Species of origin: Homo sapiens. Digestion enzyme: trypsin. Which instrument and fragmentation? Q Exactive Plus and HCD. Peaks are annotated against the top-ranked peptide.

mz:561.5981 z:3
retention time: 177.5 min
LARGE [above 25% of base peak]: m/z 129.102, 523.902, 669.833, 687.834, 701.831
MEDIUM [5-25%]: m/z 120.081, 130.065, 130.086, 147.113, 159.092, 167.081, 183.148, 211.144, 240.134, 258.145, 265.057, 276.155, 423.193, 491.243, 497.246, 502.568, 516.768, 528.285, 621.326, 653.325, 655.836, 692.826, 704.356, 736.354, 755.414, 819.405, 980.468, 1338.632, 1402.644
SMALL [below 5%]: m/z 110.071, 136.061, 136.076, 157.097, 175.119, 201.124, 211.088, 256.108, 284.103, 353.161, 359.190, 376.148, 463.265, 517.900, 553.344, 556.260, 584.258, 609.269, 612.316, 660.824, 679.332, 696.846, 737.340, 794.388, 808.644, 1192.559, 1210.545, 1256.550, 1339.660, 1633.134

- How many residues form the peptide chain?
  Residues: 13.

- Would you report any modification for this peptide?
  Yep: phosphorylation on S3 and oxidation on M11.

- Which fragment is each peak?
  147.113 (y1), 276.155 (y2), 423.193 (y3), 609.269 (y4), 819.405 (y6), 516.768 (y8²⁺), 653.325 (y10²⁺), 523.902 (y12³⁺), 211.144 (b2), 129.102 (y1-H2O), 130.086 (y1-NH3), 258.145 (y2-H2O), 359.190 (y3-CH4SO), 755.414 (y6-CH4SO), 621.326 (y10-CH4SO²⁺), 687.834 (y11-H3PO4²⁺), 736.354 (y12-H3PO4²⁺), 183.148 (a2), 159.092 (immonium W)

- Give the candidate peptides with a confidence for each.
  IPS(ph)WSGRPIWM(ox)EK
Confidence: 0.98
Other candidates: none